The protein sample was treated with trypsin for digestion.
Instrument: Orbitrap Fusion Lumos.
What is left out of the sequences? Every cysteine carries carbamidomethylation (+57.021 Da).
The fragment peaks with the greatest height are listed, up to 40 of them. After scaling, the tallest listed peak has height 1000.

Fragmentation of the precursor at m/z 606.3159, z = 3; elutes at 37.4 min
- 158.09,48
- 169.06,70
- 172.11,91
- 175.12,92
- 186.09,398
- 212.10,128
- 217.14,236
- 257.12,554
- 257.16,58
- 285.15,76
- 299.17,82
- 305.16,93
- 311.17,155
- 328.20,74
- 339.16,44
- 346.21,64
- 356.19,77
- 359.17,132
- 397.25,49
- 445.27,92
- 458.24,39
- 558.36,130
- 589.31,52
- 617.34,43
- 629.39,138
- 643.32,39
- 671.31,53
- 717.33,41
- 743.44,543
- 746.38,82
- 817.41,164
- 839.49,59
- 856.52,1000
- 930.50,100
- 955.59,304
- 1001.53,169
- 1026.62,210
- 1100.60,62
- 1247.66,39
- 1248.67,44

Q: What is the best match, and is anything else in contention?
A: MINPNFVAIAEGYHIK
Match probability: 0.99
Not ruled out: n/a

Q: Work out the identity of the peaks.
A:
397.25,y3
617.34,y5
746.38,y6
817.41,y7
930.50,y8
1001.53,y9
1100.60,y10
1247.66,y11
359.17,b3
717.33,b6
217.14,a2
1248.67,y11 isotope